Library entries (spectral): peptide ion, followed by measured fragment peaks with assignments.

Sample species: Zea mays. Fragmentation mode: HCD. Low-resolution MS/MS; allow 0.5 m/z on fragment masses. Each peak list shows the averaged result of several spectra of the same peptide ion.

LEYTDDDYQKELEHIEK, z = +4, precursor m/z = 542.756
130.10 9 y1-NH3
136.08 100 Imm-Y
199.15 5
240.10 8
247.03 12
276.10 11 y2
380.14 6
389.20 9 y3
439.31 3
509.16 7 y4-NH3
526.22 11 y4
527.25 3 y4 isotope
532.27 7
582.29 4
638.27 3 y5-NH3
655.28 6 y5
659.00 11 y10²⁺
716.44 11 y11²⁺
717.25 3
750.36 21 y6-H2O
773.99 15 y12²⁺
831.50 27 y13²⁺
832.39 10
897.42 11 y7
898.42 4 y7 isotope
Estimated confidence: almost certain

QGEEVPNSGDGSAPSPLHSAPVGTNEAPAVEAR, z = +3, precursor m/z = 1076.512
187.15 6
241.14 11
259.13 7
298.18 9 b3-NH3
315.19 8 b3
316.19 6
409.27 7
426.25 11 b4-H2O
427.20 17 b4-NH3
444.25 13 b4
515.32 9 a5
525.30 12 b5-H2O
543.28 7 b5
642.46 13 y6
713.57 7 y7
895.96 9 y28³⁺
908.78 9 y18²⁺
1000.91 13 y20²⁺
1036.35 8 y21²⁺
1071.05 15
1108.42 26 y23²⁺
1109.13 11
1114.70 10 y11
1115.71 6 y11 isotope
1194.38 8 y25²⁺
1237.98 10 y26²⁺
1294.88 6 y27²⁺
1310.73 28 y13
1311.72 19 y13 isotope
1312.74 7
1334.56 17
1335.38 15
1343.56 100 y28²⁺
1344.31 55
1375.72 7
1381.81 10 y14
1382.80 7 y14 isotope
1393.09 6 y29²⁺
1468.83 10 y15
1469.77 8 y15 isotope
Estimated confidence: almost certain

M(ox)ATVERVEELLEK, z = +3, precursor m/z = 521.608
129.33 56
130.17 19
147.13 37 y1
155.09 19
173.15 9
191.13 34 a2
219.11 21 b2
240.22 10
258.22 30 y2-H2O
276.21 22 y2
282.24 11
322.28 16
389.31 11 y3
475.95 10
494.37 27
499.41 14 y8-H2O²⁺
500.43 100
502.39 13 y4
508.50 12 y8²⁺
515.70 8 prec-H2O³⁺
555.97 23
572.92 31 y9²⁺
573.52 10
622.57 45 y10²⁺
631.49 11 y5
664.03 21 y11-H2O²⁺
673.12 88 y11²⁺
678.12 8
699.63 8
704.59 14
708.65 41 y12²⁺
713.61 87
843.53 14
924.53 9
956.66 13
1037.61 10
1069.70 15
1150.72 10
1198.72 11
1279.72 10
Estimated confidence: almost certain